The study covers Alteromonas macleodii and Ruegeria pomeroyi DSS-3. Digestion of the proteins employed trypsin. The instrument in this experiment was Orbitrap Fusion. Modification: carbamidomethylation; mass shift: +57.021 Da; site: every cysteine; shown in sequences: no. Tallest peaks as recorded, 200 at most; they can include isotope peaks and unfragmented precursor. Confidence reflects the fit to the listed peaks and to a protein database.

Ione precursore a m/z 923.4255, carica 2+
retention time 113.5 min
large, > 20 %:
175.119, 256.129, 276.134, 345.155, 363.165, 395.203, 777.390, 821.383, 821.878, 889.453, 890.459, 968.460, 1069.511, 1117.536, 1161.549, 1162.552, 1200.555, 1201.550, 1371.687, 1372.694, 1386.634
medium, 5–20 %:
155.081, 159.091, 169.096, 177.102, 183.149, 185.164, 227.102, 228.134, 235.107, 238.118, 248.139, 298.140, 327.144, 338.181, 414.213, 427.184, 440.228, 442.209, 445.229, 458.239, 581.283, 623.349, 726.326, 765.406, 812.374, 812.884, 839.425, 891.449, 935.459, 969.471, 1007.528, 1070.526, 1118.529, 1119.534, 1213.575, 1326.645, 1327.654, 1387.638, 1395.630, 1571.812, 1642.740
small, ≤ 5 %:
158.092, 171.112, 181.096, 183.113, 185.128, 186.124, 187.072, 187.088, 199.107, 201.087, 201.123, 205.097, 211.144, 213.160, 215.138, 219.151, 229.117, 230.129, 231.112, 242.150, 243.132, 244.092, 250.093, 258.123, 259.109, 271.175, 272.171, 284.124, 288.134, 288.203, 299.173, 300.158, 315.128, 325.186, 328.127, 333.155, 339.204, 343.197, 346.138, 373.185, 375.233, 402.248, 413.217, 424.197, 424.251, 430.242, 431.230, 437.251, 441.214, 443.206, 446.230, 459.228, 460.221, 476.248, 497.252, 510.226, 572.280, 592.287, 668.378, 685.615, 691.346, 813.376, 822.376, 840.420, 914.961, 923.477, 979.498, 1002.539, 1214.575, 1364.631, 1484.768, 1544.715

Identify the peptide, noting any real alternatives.
GFPGTWMTESESVVYR
How sure: near certain
Could also be: none found

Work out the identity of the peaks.
158.092 [y(1)-NH3]; 159.091 [immonium W]; 175.119 [y(1)]; 177.102 [a(2)]; 187.088 [b(2)-H2O]; 205.097 [b(2)]; 238.118 [int PGT-H2O]; 256.129 [int PGT]; 327.144 [int GTW-H2O]; 338.181 [y(2)]; 345.155 [int GTW]; 437.251 [y(3)]; 442.209 [b(5)-H2O]; 460.221 [b(5)]; 623.349 [y(5)]; 812.374 [y(14)-H2O^2]; 821.383 [y(14)^2]; 821.878 [y(14)^2 iso1]; 822.376 [y(14)^2 iso2]; 839.425 [y(7)]; 968.460 [y(8)]; 969.471 [y(8) iso1]; 1069.511 [y(9)]; 1200.555 [y(10)]; 1201.550 [y(10) iso1]; 1386.634 [y(11)]; 1387.638 [y(11) iso1]; 1544.715 [y(13)]
Likely also present: QFSLPIPEGTPGLDYGR, 2+, precursor 923.97. Ions: 276.134 [b(2)]; 363.165 [b(3)]; 395.203 [y(3)]; 476.248 [b(4)]; 777.390 [y(7)]; 935.459 [y(9)]; 1161.549 [y(11)]; 1371.687 [y(13)]; 1484.768 [y(14)]; 1571.812 [y(15)]